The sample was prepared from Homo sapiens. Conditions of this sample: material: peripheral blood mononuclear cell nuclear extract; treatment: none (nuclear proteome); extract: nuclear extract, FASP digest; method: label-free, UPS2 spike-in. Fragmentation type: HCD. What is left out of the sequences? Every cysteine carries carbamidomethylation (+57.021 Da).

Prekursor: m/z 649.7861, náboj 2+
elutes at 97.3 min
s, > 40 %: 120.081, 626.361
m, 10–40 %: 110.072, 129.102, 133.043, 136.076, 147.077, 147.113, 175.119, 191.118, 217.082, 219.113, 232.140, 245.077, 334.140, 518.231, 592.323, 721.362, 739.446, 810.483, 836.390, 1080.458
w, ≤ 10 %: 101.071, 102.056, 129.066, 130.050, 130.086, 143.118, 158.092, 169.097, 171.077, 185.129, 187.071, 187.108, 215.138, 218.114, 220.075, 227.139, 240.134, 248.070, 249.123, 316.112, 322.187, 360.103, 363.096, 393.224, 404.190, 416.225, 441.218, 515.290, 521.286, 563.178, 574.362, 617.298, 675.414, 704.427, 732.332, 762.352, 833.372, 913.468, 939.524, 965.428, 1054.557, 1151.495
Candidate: FADEDEAQAFR, 99%
Modified residues: none | Molecular formula: C56H79N15O21 | Theoretical neutral mass: 1297.5575 Da | Precursor error: +0.1 ppm | Backbone bonds with an ion: 10 of 10 | Protein's organism: Homo sapiens | Observed mass: 1297.558 Da
Assigned peaks: 175.12 [y1], 322.19 [y2], 393.22 [y3], 521.29 [y4], 592.32 [y5], 721.36 [y6], 836.39 [y7], 965.43 [y8], 1080.46 [y9], 1151.50 [y10], 219.11 [b2], 334.14 [b3], 158.09 [y1-NH3], 191.12 [a2], 187.07 [internal AD], 217.08 [internal DE-CO], 245.08 [internal DE], 316.11 [internal ADE], 360.10 [internal DED], 101.07 [imm. Q], 102.06 [imm. E], 120.08 [imm. F]